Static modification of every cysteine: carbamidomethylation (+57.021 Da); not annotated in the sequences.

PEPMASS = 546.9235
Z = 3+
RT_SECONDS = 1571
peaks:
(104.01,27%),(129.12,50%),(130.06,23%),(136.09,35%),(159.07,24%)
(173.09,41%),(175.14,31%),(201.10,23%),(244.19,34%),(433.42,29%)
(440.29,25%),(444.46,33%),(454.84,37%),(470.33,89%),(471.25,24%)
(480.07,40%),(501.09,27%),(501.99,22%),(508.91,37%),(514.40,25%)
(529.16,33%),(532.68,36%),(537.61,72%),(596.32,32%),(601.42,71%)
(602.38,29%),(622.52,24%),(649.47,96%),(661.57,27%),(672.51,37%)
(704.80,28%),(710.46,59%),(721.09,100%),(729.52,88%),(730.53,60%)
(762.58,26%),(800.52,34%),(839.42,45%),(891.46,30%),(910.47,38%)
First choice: RLEAMQAENEYER
Match confidence: 0.99
Other candidates: -
Molecular formula: C67H107N21O25S
Monoisotopic mass: 1637.7468 Da
Precursor error: +1.2 ppm
Cleavages seen: 7 of 12
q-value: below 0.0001
Source protein: Transmembrane protein (TGME49_238100, A0A125YUL0)
Location: 179-191
Order not shown by the fragments: R1-A4, E10-E12
Fragment matches:
104.01 Imm-M
129.12 a1
136.09 Imm-Y
175.14 y1
470.33 b4
471.25 b4+i
596.32 y4
601.42 b5
602.38 b5+i
710.46 y5
729.52 b6
800.52 b7
839.42 y6
910.47 y7

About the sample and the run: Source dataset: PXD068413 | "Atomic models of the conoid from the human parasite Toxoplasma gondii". Source species: Toxoplasma gondii. Cryo-EM structures of the Toxoplasma gondii conoid complexes were determined and conoid proteins identified. Proteomics of isolated conoid preparations (gel-separated, pooled sections) supported protein identification; a single run is deposited. Digested with trypsin. The mass spectrometer was Orbitrap Eclipse. Fragment m/z values are accurate only to about 0.5.